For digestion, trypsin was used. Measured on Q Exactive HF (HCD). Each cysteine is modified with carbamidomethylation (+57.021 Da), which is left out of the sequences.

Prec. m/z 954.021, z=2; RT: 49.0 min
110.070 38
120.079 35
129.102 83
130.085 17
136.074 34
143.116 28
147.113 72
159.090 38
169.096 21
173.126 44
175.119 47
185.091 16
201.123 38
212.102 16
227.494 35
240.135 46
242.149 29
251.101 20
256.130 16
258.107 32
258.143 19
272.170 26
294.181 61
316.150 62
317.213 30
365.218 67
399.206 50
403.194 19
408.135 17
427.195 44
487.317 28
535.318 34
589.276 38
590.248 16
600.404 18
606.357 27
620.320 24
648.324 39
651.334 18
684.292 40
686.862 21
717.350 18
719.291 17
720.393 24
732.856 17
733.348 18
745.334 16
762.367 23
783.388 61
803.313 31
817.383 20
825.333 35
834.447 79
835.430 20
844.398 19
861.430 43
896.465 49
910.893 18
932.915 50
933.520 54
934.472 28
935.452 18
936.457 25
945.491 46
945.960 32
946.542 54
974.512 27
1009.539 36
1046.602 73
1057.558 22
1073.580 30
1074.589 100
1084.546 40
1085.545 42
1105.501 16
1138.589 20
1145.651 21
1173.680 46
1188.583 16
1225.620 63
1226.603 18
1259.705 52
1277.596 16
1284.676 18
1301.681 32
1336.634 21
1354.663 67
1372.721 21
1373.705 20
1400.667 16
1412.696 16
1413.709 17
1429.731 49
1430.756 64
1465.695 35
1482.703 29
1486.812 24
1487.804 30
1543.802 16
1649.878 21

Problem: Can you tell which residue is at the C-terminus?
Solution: K = lysine.

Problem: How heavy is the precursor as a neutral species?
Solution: Applying (m/z − 1.00728) × 2 yields 1906.027 Da.

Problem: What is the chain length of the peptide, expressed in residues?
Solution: Residue count: 18.

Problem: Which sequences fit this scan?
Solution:
  KEYGGLNVLVNNAGIAFK: 99%

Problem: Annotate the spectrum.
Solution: [(120.079, "F immonium"), (129.102, "y1-H2O"), (130.085, "y1-NH3"), (136.074, "Y immonium"), (147.113, "y1"), (240.135, "b2-H2O"), (242.149, "AGI internal"), (258.143, "b2"), (294.181, "y2"), (365.218, "y3"), (403.194, "b3-H2O"), (535.318, "y5"), (606.357, "y6"), (648.324, "b6"), (651.334, "b12++"), (686.862, "b13++"), (720.393, "y7"), (745.334, "b7-NH3"), (762.367, "b7"), (834.447, "y8"), (844.398, "b8-NH3"), (861.430, "b8"), (933.520, "y9"), (945.491, "prec-NH3++"), (974.512, "b9"), (1046.602, "y10"), (1073.580, "b10"), (1145.651, "y11"), (1259.705, "y12"), (1284.676, "b12-NH3"), (1301.681, "b12"), (1372.721, "b13"), (1412.696, "b14-NH3"), (1413.709, "b14-NH3 iso1"), (1429.731, "b14"), (1486.812, "y15"), (1487.804, "y15 iso1"), (1649.878, "y16")]
Probable second peptide in the scan: SLDYEQVQSMQLGIAVK [z=2] - b2 201.123, b3 316.150, y5 487.317, y6 600.404, y10 1074.589, y13 1430.756